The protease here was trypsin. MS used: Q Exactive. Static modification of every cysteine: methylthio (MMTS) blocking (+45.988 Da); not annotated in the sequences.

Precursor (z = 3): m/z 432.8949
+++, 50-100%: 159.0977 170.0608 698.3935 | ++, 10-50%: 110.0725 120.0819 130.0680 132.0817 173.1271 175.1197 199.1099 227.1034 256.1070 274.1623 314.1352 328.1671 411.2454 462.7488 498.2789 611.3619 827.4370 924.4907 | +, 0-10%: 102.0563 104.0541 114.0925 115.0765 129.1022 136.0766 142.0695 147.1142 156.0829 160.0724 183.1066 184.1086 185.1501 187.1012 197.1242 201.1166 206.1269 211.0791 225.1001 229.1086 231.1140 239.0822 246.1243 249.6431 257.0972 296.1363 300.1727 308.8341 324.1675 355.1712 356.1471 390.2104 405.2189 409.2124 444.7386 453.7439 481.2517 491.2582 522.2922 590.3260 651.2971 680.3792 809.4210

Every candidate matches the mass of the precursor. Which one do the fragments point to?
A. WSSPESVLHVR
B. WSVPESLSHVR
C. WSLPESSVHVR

WSVPESLSHVR (B).

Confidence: very strong, 99%
Peaks accounted for:
m/z 102.0563: Imm-E
m/z 110.0725: Imm-H
m/z 175.1197: y_1
m/z 206.1269: y_3 2+
m/z 246.1243: a_2
m/z 249.6431: y_4 2+
m/z 256.1070: b_2-H2O
m/z 308.8341: y_8 3+
m/z 314.1352: int PES
m/z 324.1675: int SHV
m/z 405.2189: y_7-H2O 2+
m/z 411.2454: y_3
m/z 453.7439: y_8-H2O 2+
m/z 462.7488: y_8 2+
m/z 481.2517: y_4-NH3
m/z 498.2789: y_4
m/z 611.3619: y_5
m/z 680.3792: y_6-H2O
m/z 698.3935: y_6
m/z 809.4210: y_7-H2O
m/z 827.4370: y_7
m/z 924.4907: y_8